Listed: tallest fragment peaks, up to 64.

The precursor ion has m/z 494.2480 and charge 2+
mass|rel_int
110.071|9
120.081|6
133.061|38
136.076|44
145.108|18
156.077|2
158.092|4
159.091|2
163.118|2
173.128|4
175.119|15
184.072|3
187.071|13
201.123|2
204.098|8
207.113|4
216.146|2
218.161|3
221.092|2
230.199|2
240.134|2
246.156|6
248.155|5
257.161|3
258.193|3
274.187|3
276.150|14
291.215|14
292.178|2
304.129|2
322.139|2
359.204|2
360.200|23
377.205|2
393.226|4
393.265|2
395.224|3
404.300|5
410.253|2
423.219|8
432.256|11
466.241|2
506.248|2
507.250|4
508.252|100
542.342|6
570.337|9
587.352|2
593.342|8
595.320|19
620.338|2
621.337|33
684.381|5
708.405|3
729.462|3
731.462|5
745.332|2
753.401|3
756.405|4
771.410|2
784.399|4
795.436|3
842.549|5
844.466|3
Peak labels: imm. F at 120.08; y1 at 133.06; imm. Y at 136.08; cleaved tag at 145.11; y2-NH3 at 187.07; y2 at 204.10; a1 at 218.16; b1 at 246.16; b2 at 393.23; b3 at 508.25; a4 at 593.34; b4 at 621.34; a5 at 756.41; b5 at 784.40
Best candidate: [+144.1021]-TFDLYAN
Match probability: 95%
Formula: C43[13C]3H66N9[15N]O14 | Monoisotopic mass: 986.4831 Da | Mass error: -1.7 ppm | Backbone bonds with an ion: 6 of 6 | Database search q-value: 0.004 | Protein match: Isocitrate dehydrogenase [NAD] subunit alpha, mitochondrial (Idh3a, Q9D6R2) | Location: 117-123 | Residues whose order the peaks leave open: none

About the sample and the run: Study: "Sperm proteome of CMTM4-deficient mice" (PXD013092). The biological source of the sample is Mus musculus. Sample details: material: sperm; itraq mix: Cmtm4 knockout and wild type. The digestion used trypsin. MS instrument: Q Exactive.